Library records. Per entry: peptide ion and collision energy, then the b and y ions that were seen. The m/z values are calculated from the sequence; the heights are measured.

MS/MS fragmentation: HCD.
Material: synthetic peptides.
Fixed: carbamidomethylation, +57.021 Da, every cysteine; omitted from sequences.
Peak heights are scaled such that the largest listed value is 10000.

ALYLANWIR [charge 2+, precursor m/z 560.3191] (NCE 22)
175.119 (1267) = y1
185.128 (4724) = b2
288.203 (958) = y2
330.185 (35) = y5++
348.192 (6445) = b3
386.727 (217) = y6++
461.276 (1849) = b4
468.259 (10000) = y7++
474.282 (1002) = y3
524.801 (709) = y8++
532.313 (1031) = b5
588.325 (3396) = y4
646.356 (205) = b6
659.362 (9536) = y5
772.446 (5908) = y6
832.435 (239) = b7
935.510 (6685) = y7
945.519 (181) = b8
1048.594 (48) = y8

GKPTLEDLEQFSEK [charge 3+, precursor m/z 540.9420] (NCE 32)
147.113 (2639) = y1
182.097 (81) = y3++
186.124 (6426) = b2
249.158 (154) = b5++
255.632 (206) = y4++
276.155 (1732) = y2
283.176 (137) = b3
313.679 (366) = b6++
319.661 (404) = y5++
363.187 (7305) = y3
371.193 (785) = b7++
384.182 (130) = y6++
384.224 (1311) = b4
427.735 (149) = b8++
440.724 (420) = y7++
492.256 (969) = b9++
497.308 (2715) = b5
510.256 (9526) = y4
626.351 (1396) = b6
638.314 (8145) = y5
673.335 (57) = b12++
718.351 (870) = y12++
741.378 (9087) = b7
767.357 (10000) = y6
854.462 (2286) = b8
880.441 (1619) = y7
983.504 (714) = b9
995.468 (2188) = y8
1111.563 (297) = b10
1124.511 (578) = y9
1237.595 (426) = y10
1338.642 (219) = y11

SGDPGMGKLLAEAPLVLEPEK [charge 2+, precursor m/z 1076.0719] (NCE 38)
145.061 (206) = b2
147.113 (1874) = y1
260.088 (775) = b3
276.155 (1586) = y2
357.140 (146) = b4
373.208 (10000) = y3
414.162 (1229) = b5
502.251 (1089) = y4
514.266 (74) = b11++
545.202 (1704) = b6
578.787 (183) = b12++
602.224 (880) = b7
614.306 (467) = b13++
615.335 (1296) = y5
662.832 (451) = b14++
714.403 (681) = y6
730.319 (301) = b8
843.403 (1152) = b9
924.540 (1364) = y8
938.498 (61) = b19++
946.532 (257) = y18++
956.487 (625) = b10
995.577 (659) = y9
1027.524 (420) = b11
1124.620 (409) = y10
1156.567 (264) = b12
1195.657 (856) = y11
1227.604 (1000) = b13
1308.741 (550) = y12
1421.825 (341) = y13
1437.741 (170) = b15
1536.809 (69) = b16
1606.941 (86) = y15

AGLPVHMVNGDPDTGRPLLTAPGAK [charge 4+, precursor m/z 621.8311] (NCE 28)
129.066 (237) = b2
147.113 (337) = y1
218.150 (108) = y2
242.150 (808) = b3
275.171 (59) = y3
339.203 (69) = b4
353.689 (47) = b7++
372.224 (1410) = y4
434.269 (52) = y9++
443.261 (170) = y5
460.245 (77) = b9++
465.265 (3901) = y14+++
503.607 (78) = y15+++
540.830 (322) = y11++
544.309 (251) = y6
546.269 (252) = b11++
575.330 (187) = b6
591.354 (2253) = y12++
594.795 (46) = b12++
648.867 (1511) = y13++
657.393 (191) = y7
681.354 (45) = b20+++
683.018 (2129) = y20+++
697.394 (10000) = y14++
705.034 (59) = b21+++
706.370 (343) = b7
716.041 (172) = y21+++
731.343 (44) = b15++
737.384 (120) = b22+++
748.392 (5229) = y22+++
754.907 (294) = y15++
756.392 (53) = b23+++
783.418 (727) = y16++
786.086 (371) = y23+++
805.093 (560) = y24+++
805.439 (1390) = b8
809.394 (44) = b16++
840.439 (1190) = y17++
867.530 (141) = y9
889.973 (891) = y18++
914.462 (46) = b18++
919.482 (117) = b9
955.494 (684) = y19++
976.503 (76) = b10
1021.528 (80) = b20++
1024.023 (155) = y20++
1073.557 (53) = y21++
1091.530 (685) = b11
1393.780 (52) = y14

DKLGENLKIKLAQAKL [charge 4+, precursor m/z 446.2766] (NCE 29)
132.102 (1609) = y1
230.150 (146) = y4++
244.129 (2058) = b2
260.197 (877) = y2
265.668 (258) = y5++
322.211 (321) = y6++
331.234 (896) = y3
338.234 (112) = y9+++
357.213 (1210) = b3
375.929 (352) = y10+++
386.258 (560) = y7++
413.943 (857) = y11+++
418.259 (676) = b11+++
442.800 (1350) = y8++
456.957 (380) = y12+++
459.293 (955) = y4
475.964 (6338) = y13+++
506.295 (161) = b9++
506.848 (1707) = y9++
513.659 (10000) = y14+++
530.330 (1957) = y5
543.277 (419) = b5
551.002 (1375) = b15+++
556.357 (160) = y15+++
563.390 (560) = y10++
570.343 (509) = b10++
620.411 (1078) = y11++
626.885 (187) = b11++
643.414 (972) = y6
657.320 (412) = b6
684.932 (828) = y12++
713.443 (4832) = y13++
726.433 (313) = b13++
761.951 (308) = b14++
770.404 (281) = b7
771.509 (465) = y7
884.593 (154) = y8

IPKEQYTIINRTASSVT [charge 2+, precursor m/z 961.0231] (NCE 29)
120.066 (93) = y1
211.144 (1249) = b2
219.134 (162) = y2
339.239 (1454) = b3
468.282 (1949) = b4
596.340 (1270) = b5
721.384 (673) = y7
729.409 (437) = b12++
759.404 (1349) = b6
764.928 (1052) = b13++
808.444 (899) = b14++
835.427 (2072) = y8
851.960 (2113) = b15++
855.955 (2852) = y15++
860.451 (1180) = b7
901.494 (4041) = b16++
904.481 (10000) = y16++
948.511 (3137) = y9
973.535 (1309) = b8
1061.595 (2089) = y10
1086.619 (502) = b9
1162.643 (4111) = y11
1325.706 (3508) = y12
1356.763 (245) = b11
1453.765 (2927) = y13
1582.807 (3071) = y14
1710.902 (1532) = y15
1807.955 (210) = y16

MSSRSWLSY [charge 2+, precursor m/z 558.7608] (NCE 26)
182.081 (5249) = y1
219.080 (593) = b2
269.113 (8945) = y2
368.166 (261) = b6++
382.197 (314) = y3
424.708 (603) = b7++
462.213 (321) = b4
468.224 (1348) = b8++
493.241 (51) = y8++
549.245 (393) = b5
568.277 (59) = y4
735.324 (2421) = b6
811.410 (77) = y6
848.408 (10000) = b7
898.442 (1201) = y7
935.440 (4324) = b8
985.474 (1935) = y8

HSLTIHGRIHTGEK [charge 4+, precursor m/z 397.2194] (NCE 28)
147.113 (2827) = y1
217.616 (188) = y4++
225.098 (2710) = b2
276.155 (206) = y2
301.503 (191) = b8+++
333.177 (1153) = y3
338.182 (1157) = b3
342.687 (261) = y6++
345.190 (606) = b6++
345.521 (5811) = y9+++
383.216 (835) = y10+++
384.884 (1339) = b10+++
416.898 (1021) = y11+++
418.567 (453) = b11+++
434.225 (1614) = y4
437.574 (2008) = b12+++
439.230 (3799) = b4
449.249 (7295) = y8++
451.751 (696) = b8++
454.593 (386) = y12+++
480.588 (4900) = b13+++
483.604 (977) = y13+++
508.293 (930) = b9++
517.778 (10000) = y9++
552.314 (1547) = b5
571.283 (316) = y5
574.320 (1534) = y10++
576.823 (1108) = b10++
624.844 (3860) = y11++
684.367 (414) = y6
897.490 (452) = y8

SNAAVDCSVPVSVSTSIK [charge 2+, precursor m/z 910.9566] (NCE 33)
147.113 (335) = y1
202.082 (2502) = b2
260.197 (88) = y2
273.119 (5806) = b3
344.156 (3987) = b4
347.229 (365) = y3
443.225 (1113) = b5
448.277 (480) = y4
535.309 (2065) = y5
558.252 (379) = b6
634.377 (527) = y6
718.282 (76) = b7
721.409 (1672) = y7
820.477 (170) = y8
904.383 (153) = b9
917.530 (10000) = y9
1016.599 (943) = y10
1103.631 (1282) = y11
1263.661 (1208) = y12
1378.688 (2612) = y13
1477.757 (842) = y14
1548.794 (222) = y15

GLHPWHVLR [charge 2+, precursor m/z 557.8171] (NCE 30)
171.113 (195) = b2
175.119 (1022) = y1
308.172 (4111) = b3
404.235 (1455) = y6++
472.764 (1647) = y7++
524.330 (476) = y4
710.410 (706) = y5
807.462 (10000) = y6

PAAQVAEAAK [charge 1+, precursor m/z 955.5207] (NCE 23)
368.193 (1685) = b4
418.230 (1288) = y4
467.261 (2761) = b5
489.267 (3291) = y5
538.298 (2732) = b6
588.335 (1211) = y6
667.341 (6328) = b7
716.394 (828) = y7
738.378 (10000) = b8
787.431 (1432) = y8
809.415 (9683) = b9